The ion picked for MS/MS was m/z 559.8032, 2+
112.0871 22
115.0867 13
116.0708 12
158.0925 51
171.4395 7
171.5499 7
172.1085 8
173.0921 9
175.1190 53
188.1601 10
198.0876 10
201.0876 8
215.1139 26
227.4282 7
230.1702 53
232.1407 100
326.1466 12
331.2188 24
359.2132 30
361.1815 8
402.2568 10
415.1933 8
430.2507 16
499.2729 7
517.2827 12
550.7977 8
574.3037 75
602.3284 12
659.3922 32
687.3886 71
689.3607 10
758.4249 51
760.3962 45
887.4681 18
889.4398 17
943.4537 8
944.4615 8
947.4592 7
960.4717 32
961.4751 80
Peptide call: (+229.16)-EASGLAEGR
Certainty: very strong, 99%
Modifications: a TMT 6/10/11-plex tag on the N-terminus; Bond coverage: 8 of 8; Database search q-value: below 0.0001; Protein: BCL11 transcription factor A (BCL11A, Q9H165); Residues: 250-258; Order not fixed by the main ion series: none
Labelled peaks: 175.1190 is y1 | 232.1407 is y2 | 361.1815 is y3 | 602.3284 is y6 | 689.3607 is y7 | 760.3962 is y8 | 359.2132 is b1 | 430.2507 is b2 | 517.2827 is b3 | 574.3037 is b4 | 687.3886 is b5 | 758.4249 is b6 | 887.4681 is b7 | 158.0925 is y1-NH3 | 215.1139 is y2-NH3 | 415.1933 is y4-NH3 | 499.2729 is b3-H2O | 331.2188 is a1 | 402.2568 is a2 | 659.3922 is a5 | 550.7977 is precursor-H2O 2+ | 173.0921 is internal AE-CO | 201.0876 is internal AE | 112.0871 is immonium R-NH3 | 230.1702 is cleaved tag

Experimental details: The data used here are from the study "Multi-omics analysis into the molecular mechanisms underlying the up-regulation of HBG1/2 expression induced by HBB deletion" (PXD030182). The biological material was derived from Homo sapiens. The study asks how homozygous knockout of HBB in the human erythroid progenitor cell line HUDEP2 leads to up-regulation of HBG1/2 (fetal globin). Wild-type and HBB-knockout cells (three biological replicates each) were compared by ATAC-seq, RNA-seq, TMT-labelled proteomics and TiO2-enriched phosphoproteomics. enzyme=trypsin. The instrument was LTQ Orbitrap, and the fragmentation method was HCD.